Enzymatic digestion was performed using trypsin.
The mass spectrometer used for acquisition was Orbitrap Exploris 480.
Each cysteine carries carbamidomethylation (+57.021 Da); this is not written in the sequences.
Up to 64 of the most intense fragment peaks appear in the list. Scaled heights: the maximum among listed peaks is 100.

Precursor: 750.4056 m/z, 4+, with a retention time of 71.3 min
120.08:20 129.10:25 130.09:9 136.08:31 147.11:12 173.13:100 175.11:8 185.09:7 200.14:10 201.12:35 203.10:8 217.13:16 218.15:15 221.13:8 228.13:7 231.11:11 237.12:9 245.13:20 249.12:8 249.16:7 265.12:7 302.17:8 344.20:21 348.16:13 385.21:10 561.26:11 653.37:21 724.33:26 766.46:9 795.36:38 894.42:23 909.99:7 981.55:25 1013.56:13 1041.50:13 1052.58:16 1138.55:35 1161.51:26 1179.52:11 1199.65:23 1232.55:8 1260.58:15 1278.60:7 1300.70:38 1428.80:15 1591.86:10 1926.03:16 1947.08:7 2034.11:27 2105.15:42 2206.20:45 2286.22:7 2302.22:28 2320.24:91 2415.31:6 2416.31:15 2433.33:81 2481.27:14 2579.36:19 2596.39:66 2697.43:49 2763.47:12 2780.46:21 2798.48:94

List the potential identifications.
SLTTYLNTASKNLYKTFASQLHQAVAK
P(correct): 99%

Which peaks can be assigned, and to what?
120.08 imm. F; 129.10 y1-H2O; 130.09 y1-NH3; 136.08 imm. Y; 147.11 y1; 173.13 a2; 175.11 TT-CO internal; 185.09 TT-H2O internal; 200.14 y2-H2O; 201.12 b2; 203.10 TT internal; 218.15 y2; 228.13 LN internal; 237.12 TY-CO internal; 265.12 TY internal; 302.17 b3; 385.21 b4-H2O; 653.37 y6; 766.46 y7; 909.99 y16(2+); 981.55 y9; 1052.58 y10; 1199.65 y11; 1300.70 y12; 1428.80 y13; 1591.86 y14; 1947.08 y17; 2034.11 y18; 2105.15 y19; 2206.20 y20; 2302.22 y21-H2O; 2320.24 y21; 2415.31 y22-H2O; 2416.31 y22-NH3; 2433.33 y22; 2579.36 y23-NH3; 2596.39 y23; 2697.43 y24; 2780.46 y25-H2O; 2798.48 y25
Probably mixed in: FTLFAPDEAVAHGDTVSVPFVAYDQNGK (4+), giving 249.12 b2; 561.26 y5; 724.33 y6; 795.36 y7; 1041.50 y9; 1138.55 y10